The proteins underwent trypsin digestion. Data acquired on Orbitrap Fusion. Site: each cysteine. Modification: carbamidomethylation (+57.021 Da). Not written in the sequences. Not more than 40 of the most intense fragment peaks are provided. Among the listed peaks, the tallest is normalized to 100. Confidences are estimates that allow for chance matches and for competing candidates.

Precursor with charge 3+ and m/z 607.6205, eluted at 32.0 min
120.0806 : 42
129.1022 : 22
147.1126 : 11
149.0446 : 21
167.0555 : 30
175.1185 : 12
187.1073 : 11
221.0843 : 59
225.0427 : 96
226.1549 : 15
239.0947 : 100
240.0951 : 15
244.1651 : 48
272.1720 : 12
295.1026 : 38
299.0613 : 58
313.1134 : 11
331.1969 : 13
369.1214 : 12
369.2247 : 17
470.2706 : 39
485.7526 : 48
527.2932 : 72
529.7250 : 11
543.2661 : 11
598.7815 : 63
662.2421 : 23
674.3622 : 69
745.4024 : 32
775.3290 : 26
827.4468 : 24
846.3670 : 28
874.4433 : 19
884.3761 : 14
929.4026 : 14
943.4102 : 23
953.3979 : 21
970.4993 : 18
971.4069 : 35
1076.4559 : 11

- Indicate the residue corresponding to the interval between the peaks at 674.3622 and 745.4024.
  Spacing 71.0402 -> alanine (A), residue mass 71.0371.

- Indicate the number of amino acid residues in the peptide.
  It has 16 residues.

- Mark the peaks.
  175.1185	y1 +R
272.1720	y2 +P
470.2706	y4 +PT
527.2932	y5 +G
674.3622	y6 +F
745.4024	y7 +A
874.4433	y8 +E
662.2421	b5
775.3290	b6 +L
846.3670	b7 +A
1076.4559	b9 +TE
929.4026	b8-H2O
529.7250	b9-H2O^2+
120.0806	immonium F

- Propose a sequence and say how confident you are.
  KCDEELATEAFGPTPR [almost certain]

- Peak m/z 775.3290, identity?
  Ion: b6. m/z: 775.3290. Corresponds to the first 6 residues (KCDEEL), charge 1+.

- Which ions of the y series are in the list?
  y1, y2, y4, y5, y6, y7 and y8.

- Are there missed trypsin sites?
  Yes; the enzyme missed 1, after K1.

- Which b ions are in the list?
  b5, b6, b7 and b9.